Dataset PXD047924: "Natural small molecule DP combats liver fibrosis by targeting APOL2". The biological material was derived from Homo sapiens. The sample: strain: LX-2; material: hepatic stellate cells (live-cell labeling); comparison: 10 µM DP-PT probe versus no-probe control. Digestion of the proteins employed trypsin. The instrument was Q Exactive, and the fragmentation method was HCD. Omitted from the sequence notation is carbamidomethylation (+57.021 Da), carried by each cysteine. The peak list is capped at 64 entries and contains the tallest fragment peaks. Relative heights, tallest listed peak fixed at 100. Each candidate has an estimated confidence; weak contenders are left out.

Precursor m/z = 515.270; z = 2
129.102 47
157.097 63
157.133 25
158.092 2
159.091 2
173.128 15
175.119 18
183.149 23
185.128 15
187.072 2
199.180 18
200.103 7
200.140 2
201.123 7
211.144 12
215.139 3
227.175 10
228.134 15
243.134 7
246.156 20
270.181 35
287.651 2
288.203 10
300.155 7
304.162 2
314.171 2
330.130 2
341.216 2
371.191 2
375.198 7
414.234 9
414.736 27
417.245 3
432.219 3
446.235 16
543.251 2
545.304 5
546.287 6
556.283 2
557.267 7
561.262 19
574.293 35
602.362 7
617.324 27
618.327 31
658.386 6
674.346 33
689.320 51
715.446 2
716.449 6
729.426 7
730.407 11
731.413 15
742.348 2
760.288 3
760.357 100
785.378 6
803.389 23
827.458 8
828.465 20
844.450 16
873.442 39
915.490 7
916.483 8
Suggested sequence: (carb)-LLADQAEAR - 85%
Modifications: carbamylation on the N-terminus
Elemental formula: C42H72N14O16
Calculated monoisotopic mass: 1028.5251 Da
Bond coverage: 8 of 8
Protein: Large ribosomal subunit protein eL19 (RPL19, P84098)
Residues: 154-162
Species: Homo sapiens
Residues the ladder does not order: none
Ion assignments: 175.119: y1 +R; 246.156: y2 +A; 375.198: y3 +E; 446.235: y4 +A; 574.293: y5 +Q; 287.651: y5^2+; 689.320: y6 +D; 760.357: y7 +A; 873.442: y8 +L; 157.097: b1 +(carb)-L; 270.181: b2 +L; 341.216: b3 +A; 158.092: y1-NH3; 556.283: y5-H2O; 557.267: y5-NH3; 742.348: y7-H2O; 129.102: a1; 157.133: internal LA-CO; 185.128: internal LA; 187.072: internal AD; 200.103: internal QA; 300.155: internal LAD